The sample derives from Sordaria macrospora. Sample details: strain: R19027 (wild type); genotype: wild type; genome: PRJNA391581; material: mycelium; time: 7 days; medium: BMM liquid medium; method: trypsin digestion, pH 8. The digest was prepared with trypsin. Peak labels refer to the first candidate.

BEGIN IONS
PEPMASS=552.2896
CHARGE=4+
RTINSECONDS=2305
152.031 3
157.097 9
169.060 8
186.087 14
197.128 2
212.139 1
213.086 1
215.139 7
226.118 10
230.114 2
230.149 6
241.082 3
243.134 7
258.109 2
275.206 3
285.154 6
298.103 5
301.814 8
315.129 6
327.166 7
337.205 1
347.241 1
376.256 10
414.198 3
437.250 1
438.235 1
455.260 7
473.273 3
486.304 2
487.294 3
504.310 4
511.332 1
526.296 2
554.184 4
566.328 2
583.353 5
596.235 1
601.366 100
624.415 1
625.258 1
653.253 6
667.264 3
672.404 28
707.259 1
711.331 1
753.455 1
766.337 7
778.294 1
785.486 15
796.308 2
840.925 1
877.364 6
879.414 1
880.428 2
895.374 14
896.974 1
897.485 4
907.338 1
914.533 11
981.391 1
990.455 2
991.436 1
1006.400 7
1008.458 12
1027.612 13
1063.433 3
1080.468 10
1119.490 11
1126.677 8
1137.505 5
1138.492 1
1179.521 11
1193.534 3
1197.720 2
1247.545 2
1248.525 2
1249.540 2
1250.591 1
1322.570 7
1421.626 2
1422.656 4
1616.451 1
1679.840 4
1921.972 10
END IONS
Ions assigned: 157.097 (b2), 186.087 (int. GQ), 212.139 (int. TK-H2O), 215.139 (int. EL-CO), 226.118 (int. PQ), 230.114 (int. QT), 230.149 (int. TK), 243.134 (int. EL), 258.109 (int. QE), 275.206 (y2), 285.154 (b3), 315.129 (int. GQE), 327.166 (int. PQT), 376.256 (y3), 414.198 (b4), 455.260 (int. PQTK), 486.304 (y4-H2O), 487.294 (y4-NH3), 504.310 (y4), 583.353 (y5-H2O), 601.366 (y5), 672.404 (y6), 711.331 (b13 2+), 785.486 (y7), 896.974 (y16 2+), 914.533 (y8), 1027.612 (y9), 1063.433 (b10-NH3), 1080.468 (b10), 1126.677 (y10), 1179.521 (b11), 1197.720 (y11), 1679.840 (y15), 1921.972 (y17)
Match: VGQELDDDHAVIEIAPQTKK
Estimated confidence: secure, 99%
Lower-ranked matches: none close
Monoisotopic mass: 2205.1277 Da | Bond coverage: 14 of 19 | From protein: Probable acetate kinase (SMACR_04303, A0A8S8ZY34) | Organism: Sordaria macrospora | Observed mass: 2205.129 Da | Order not shown by the fragments: V1-G2, D6-H9